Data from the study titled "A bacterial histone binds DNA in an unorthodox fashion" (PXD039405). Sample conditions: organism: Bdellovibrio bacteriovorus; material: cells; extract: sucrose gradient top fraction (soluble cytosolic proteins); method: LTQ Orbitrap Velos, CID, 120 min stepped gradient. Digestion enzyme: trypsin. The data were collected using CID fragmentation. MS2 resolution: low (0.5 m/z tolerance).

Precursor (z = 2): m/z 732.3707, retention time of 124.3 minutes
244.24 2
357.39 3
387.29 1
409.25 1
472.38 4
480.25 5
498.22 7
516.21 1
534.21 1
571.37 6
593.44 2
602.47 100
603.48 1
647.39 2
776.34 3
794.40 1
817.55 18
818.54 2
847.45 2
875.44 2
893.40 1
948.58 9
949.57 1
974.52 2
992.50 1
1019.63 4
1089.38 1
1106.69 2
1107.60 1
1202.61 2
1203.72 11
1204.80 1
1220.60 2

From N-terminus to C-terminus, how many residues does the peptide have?
It has 13 residues.

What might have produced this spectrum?
  EMPSAMFVVDLPK [near certain, 99%]

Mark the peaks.
| m/z | ion |
|---|---|
| 244.24 | y2 |
| 357.39 | y3 |
| 472.38 | y4 |
| 498.22 | b5-H2O |
| 571.37 | y5 |
| 593.44 | y11-H2O++ |
| 602.47 | y11++ |
| 776.34 | b7-H2O |
| 794.40 | b7 |
| 817.55 | y7 |
| 818.54 | y7 isotope |
| 875.44 | b8-H2O |
| 948.58 | y8 |
| 949.57 | y8 isotope |
| 974.52 | b9-H2O |
| 992.50 | b9 |
| 1019.63 | y9 |
| 1202.61 | b11-H2O |
| 1203.72 | y11 |
| 1204.80 | y11 isotope |
| 1220.60 | b11 |

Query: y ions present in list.
y2, y3, y4, y5, y7, y8, y9 and y11.

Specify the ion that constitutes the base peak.
At m/z 602.47: y11++, corresponding to the last 11 residues (PSAMFVVDLPK), charge 2+.

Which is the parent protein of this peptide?
Small ribosomal subunit protein uS2 (rpsB, Q6MGY6, Bdellovibrio bacteriovorus), residues 156 to 168.